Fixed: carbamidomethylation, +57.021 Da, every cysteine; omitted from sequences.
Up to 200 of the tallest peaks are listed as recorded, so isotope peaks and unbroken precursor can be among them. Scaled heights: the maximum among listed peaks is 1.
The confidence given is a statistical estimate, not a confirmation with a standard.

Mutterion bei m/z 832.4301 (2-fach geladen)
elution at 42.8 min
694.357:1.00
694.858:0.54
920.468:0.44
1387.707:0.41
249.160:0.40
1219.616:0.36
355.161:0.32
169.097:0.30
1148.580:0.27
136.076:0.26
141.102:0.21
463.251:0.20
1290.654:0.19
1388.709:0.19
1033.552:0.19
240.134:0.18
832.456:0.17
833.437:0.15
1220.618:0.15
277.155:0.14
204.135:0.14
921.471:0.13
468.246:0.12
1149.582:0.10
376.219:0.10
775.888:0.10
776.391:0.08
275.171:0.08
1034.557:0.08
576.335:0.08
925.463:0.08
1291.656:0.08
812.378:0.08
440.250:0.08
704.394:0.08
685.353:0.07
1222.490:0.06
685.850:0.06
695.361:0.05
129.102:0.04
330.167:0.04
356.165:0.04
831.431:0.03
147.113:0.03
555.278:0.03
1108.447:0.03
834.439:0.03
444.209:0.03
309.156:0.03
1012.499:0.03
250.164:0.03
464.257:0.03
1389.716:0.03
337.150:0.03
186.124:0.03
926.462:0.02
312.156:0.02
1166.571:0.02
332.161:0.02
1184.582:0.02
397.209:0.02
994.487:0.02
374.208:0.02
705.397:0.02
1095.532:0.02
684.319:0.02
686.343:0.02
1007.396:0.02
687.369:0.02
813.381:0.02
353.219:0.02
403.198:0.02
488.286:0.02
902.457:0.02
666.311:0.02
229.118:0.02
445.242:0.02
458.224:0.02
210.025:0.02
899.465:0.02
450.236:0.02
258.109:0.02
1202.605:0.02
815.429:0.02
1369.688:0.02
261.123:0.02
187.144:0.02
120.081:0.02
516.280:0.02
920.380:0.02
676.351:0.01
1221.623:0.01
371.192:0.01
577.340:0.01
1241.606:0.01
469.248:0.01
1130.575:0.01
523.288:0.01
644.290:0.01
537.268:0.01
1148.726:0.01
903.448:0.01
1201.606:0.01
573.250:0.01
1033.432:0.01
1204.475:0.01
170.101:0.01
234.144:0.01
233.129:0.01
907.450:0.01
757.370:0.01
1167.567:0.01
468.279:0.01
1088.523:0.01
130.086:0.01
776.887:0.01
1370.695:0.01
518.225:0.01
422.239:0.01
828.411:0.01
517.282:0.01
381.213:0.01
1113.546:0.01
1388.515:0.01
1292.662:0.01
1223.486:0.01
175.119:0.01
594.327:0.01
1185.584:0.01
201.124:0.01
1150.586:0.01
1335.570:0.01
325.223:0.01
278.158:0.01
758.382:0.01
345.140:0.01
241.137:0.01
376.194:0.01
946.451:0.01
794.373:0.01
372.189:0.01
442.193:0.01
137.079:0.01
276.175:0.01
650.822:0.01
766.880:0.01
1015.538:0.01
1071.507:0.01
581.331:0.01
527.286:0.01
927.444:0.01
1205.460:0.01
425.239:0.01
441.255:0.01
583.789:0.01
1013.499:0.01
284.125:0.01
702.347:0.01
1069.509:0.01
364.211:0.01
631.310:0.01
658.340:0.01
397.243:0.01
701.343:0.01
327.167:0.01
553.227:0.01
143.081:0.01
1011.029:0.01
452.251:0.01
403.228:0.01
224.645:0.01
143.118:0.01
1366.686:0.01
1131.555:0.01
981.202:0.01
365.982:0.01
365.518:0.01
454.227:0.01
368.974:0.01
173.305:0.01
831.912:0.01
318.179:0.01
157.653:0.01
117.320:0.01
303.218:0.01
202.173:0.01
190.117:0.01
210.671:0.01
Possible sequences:
1. IYPAADLSEQISTAGK, confident
Molecular formula: C73H118N18O26
Theoretical neutral mass: 1662.8465 Da
Protein: Alpha-1,4 glucan phosphorylase (glgP, P73546)
Residues: 667-682
Species: Synechocystis sp.
Neutral mass: 1662.846 Da
Interpreted peaks:
147.113: y1+
204.135: y2+
275.171: y3+
376.219: y4+
463.251: y5+
576.335: y6+
704.394: y7+
920.468: y9+
1033.552: y10+
1148.580: y11+
1219.616: y12+
1290.654: y13+
1387.707: y14+
694.357: y14++
775.888: y15++
277.155: b2+
374.208: b3+
445.242: b4+
516.280: b5+
631.310: b6+
1088.523: b10+
1201.606: b11+
129.102: y1-H2O+
130.086: y1-NH3+
186.124: y2-H2O+
687.369: y7-NH3+
815.429: y8-H2O+
902.457: y9-H2O+
903.448: y9-NH3+
1015.538: y10-H2O+
1130.575: y11-H2O+
1131.555: y11-NH3+
1369.688: y14-H2O+
685.353: y14-H2O++
766.880: y15-H2O++
1071.507: b10-NH3+
1184.582: b11-NH3+
249.160: a2+
488.286: a5+
141.102: int PA-CO
143.081: int AA
169.097: int PA
201.124: int LS
229.118: int DL
233.129: int YP-CO
240.134: int PAA
258.109: int EQ
261.123: int YP
312.156: int LSE-H2O
330.167: int LSE
332.161: int YPA
345.140: int SEQ
355.161: int PAAD
371.192: int EQI
403.198: int YPAA
458.224: int LSEQ
468.246: int PAADL
555.278: int PAADLS
136.076: immonium Y
137.079: immonium Y 13C
170.101: int PA 13C
241.137: int PAA 13C
250.164: a2+ 13C
276.175: y3+ 13C
278.158: b2+ 13C
356.165: int PAAD 13C
464.257: y5+ 13C
469.248: int PAADL 13C
517.282: b5+ 13C
577.340: y6+ 13C
685.850: y14-H2O++ 13C
694.858: y14++ 13C
695.361: y14++ 13C2
705.397: y7+ 13C
776.391: y15++ 13C
776.887: y15++ 13C2
921.471: y9+ 13C
1034.557: y10+ 13C
1149.582: y11+ 13C
1150.586: y11+ 13C2
1185.584: b11-NH3+ 13C
1220.618: y12+ 13C
1221.623: y12+ 13C2
1291.656: y13+ 13C
1292.662: y13+ 13C2
1370.695: y14-H2O+ 13C
1388.709: y14+ 13C
1389.716: y14+ 13C2

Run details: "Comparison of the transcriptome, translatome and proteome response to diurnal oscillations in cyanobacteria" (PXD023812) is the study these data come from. The sample was prepared from Synechocystis sp. PCC 6803 substr. GT-I. Sample details: strain: PCC 6803 substrain GT-I; material: cells; medium: BG-11; setting: turbidostat photobioreactor, artificial day-night light regime, 7% CO2. The digest was prepared with trypsin. Instrument used: Q Exactive HF. Fragmentation used: HCD.